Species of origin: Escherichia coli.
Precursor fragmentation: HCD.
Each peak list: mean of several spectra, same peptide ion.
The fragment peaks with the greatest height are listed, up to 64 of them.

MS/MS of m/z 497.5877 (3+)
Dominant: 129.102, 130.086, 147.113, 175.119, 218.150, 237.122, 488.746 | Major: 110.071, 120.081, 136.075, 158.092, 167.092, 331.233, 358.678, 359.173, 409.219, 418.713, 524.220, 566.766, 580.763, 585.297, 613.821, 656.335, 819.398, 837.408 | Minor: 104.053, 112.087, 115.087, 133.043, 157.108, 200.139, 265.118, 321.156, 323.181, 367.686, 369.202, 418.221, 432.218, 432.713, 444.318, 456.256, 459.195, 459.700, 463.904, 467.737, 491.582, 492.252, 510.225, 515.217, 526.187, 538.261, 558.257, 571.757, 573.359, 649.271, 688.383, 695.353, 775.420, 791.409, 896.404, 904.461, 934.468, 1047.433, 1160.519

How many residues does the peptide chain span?
The peptide is 12 residues long.

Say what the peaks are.
147.113 (y1+); 218.150 (y2+); 331.233 (y3+); 444.318 (y4+); 573.359 (y5+); 688.383 (y6+); 775.420 (y7+); 904.461 (y8+); 613.821 (y10++); 695.353 (y11++); 463.904 (y11+++); 265.118 (b2+); 459.195 (b3+); 459.700 (b7++); 1047.433 (b8+); 524.220 (b8++); 1160.519 (b9+); 580.763 (b9++); 129.102 (y1-H2O+); 130.086 (y1-NH3+); 200.139 (y2-H2O+); 515.217 (b8-H2O++); 571.757 (b9-H2O++); 237.122 (a2+); 491.582 (p-H2O+++); 323.181 (H[+57.0215]K internal); 110.071 (immonium H); 136.075 (immonium Y)

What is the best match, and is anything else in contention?
#1 TYH[+57.0215]KESDELIAK - good, 90%
#2 TYHK[+57.0215]ESDELIAK - speculative, 5%
These differ only in where the modification sits.